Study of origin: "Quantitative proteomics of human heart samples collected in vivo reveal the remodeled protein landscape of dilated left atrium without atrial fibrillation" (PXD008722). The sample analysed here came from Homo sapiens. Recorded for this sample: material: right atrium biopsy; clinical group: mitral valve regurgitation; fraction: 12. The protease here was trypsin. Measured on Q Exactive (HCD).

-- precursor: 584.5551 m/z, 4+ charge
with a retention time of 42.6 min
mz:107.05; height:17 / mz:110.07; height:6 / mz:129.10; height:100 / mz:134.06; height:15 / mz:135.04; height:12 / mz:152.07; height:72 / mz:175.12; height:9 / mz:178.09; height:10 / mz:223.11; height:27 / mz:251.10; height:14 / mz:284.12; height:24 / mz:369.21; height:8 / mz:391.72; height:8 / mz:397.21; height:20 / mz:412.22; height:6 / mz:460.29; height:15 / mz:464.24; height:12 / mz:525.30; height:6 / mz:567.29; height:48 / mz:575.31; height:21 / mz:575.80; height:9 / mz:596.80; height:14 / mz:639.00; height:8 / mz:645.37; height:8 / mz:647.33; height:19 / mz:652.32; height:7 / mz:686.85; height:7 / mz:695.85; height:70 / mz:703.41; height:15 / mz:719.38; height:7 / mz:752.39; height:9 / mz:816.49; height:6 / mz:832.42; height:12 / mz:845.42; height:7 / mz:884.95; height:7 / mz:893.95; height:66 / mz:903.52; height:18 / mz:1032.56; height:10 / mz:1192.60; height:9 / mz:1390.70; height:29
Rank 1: unassigned
Neutral mass: 2334.191 Da